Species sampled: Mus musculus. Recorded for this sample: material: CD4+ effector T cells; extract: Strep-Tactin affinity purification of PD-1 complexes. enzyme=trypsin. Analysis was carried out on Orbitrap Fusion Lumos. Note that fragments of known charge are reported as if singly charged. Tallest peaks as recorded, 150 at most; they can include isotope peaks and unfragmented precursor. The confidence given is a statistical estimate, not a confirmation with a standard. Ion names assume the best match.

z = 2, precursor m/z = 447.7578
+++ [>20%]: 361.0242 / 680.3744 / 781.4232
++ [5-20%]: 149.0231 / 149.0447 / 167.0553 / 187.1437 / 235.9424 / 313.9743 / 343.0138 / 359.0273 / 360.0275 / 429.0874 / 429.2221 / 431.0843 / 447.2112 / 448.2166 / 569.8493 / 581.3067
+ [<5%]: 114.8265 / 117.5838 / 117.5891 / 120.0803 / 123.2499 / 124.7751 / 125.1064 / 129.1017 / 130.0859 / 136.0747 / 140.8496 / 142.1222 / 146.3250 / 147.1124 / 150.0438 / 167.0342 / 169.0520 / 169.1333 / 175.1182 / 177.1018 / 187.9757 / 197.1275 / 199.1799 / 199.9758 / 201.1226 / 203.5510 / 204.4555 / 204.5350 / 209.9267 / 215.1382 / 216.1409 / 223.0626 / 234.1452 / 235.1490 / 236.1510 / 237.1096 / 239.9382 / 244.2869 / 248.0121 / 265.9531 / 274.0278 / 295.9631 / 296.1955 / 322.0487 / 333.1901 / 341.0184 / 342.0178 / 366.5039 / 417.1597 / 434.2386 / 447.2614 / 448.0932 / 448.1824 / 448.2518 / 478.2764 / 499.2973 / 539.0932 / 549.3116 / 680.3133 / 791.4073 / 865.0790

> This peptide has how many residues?
7 amino acid residues.

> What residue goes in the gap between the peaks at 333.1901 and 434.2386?
Spacing 101.0485 -> threonine (T), residue mass 101.0477.

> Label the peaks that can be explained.
147.11 y1, 333.19 y2, 434.24 y3, 581.31 y4, 680.37 y5, 781.42 y6, 215.14 b2, 129.10 y1-H2O, 130.09 y1-NH3, 197.13 b2-H2O, 296.20 b3-H2O, 187.14 a2, 120.08 F immonium, 216.14 b2 iso1

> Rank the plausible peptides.
ITVFTWK (99%)

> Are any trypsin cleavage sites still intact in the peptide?
It has none.

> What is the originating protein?
T-cell surface glycoprotein CD4 (Cd4, P06332), residues 49 to 55.

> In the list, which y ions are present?
y1, y2, y3, y4, y5 and y6.